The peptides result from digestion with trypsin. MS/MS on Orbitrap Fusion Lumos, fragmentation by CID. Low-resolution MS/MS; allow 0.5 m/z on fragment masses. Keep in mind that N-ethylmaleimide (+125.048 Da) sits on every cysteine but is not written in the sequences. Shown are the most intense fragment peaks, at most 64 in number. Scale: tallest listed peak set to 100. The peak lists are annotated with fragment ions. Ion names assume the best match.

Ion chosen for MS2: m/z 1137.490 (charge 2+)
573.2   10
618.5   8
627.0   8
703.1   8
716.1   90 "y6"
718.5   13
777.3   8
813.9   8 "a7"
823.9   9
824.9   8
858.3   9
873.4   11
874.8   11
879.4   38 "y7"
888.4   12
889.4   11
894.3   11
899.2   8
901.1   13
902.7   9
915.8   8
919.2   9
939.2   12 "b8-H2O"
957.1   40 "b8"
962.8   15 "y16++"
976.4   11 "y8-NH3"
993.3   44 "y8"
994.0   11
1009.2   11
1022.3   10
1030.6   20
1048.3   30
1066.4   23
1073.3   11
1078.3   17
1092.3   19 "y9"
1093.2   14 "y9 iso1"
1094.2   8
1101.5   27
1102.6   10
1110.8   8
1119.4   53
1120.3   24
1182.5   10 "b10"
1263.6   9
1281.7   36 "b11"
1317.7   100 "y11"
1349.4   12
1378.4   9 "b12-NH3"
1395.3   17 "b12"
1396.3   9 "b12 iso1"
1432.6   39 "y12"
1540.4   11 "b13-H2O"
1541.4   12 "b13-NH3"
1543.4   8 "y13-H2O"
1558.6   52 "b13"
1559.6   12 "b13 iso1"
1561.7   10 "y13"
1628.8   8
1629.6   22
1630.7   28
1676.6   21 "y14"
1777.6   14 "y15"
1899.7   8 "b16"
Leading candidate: GYEFTDEDPQVNYPDELDK, probability 0.99
Modified residues: none
Chemical formula: C100H140N22O39
Calculated mass: 2272.9648 Da
Explained intensity: 56%
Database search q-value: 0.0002